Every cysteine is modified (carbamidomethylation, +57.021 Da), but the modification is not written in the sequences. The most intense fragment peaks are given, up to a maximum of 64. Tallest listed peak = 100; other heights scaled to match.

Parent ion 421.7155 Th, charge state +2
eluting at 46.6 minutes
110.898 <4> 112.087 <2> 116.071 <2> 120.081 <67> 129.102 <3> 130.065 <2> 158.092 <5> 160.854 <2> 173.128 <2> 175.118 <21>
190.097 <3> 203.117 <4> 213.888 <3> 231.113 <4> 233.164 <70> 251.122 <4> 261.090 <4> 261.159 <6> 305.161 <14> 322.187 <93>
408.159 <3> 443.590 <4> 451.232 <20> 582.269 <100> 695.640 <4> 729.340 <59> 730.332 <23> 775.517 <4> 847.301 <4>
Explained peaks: 175.118 = y1, 322.187 = y2, 451.232 = y3, 582.269 = y4, 729.340 = y5, 261.159 = b2, 158.092 = y1-NH3, 305.161 = y2-NH3, 233.164 = a2, 261.090 = internal-ME, 408.159 = internal-FME, 112.087 = imm. R-NH3, 120.081 = imm. F
First choice: IFMEFR
Match probability: 95%
Modified residues: none
Calculated mass: 841.4156 Da
Error: +1.0 ppm
Matched intensity: 87%
Residues whose order the peaks leave open: none

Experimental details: The specimen is from Homo sapiens. Protease for the digest: trypsin. The data were collected using HCD fragmentation.